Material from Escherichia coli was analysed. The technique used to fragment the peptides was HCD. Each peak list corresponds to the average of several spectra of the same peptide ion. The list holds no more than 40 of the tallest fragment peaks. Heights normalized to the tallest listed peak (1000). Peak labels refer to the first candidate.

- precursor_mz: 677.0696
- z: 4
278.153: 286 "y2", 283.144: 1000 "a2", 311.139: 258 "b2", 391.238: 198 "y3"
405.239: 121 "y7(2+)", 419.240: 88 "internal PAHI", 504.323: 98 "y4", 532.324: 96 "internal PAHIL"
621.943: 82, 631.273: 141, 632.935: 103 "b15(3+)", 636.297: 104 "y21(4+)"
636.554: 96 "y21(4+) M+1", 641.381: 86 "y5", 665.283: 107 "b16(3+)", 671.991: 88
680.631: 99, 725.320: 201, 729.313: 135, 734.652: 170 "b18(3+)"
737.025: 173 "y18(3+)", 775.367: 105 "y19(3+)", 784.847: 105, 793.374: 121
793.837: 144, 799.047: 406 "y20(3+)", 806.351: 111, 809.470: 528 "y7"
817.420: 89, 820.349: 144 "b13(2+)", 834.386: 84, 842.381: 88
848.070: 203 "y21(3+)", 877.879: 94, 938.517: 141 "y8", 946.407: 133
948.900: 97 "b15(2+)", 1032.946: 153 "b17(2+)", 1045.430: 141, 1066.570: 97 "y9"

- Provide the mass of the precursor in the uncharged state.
  By the relation M = (m/z − 1.00728) × 4, M is 2704.249 Da.

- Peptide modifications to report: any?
  Nope.

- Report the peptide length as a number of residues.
  A total of 22 residues.

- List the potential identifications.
  YFADHETGRYDFHQEPAHILMK 0.99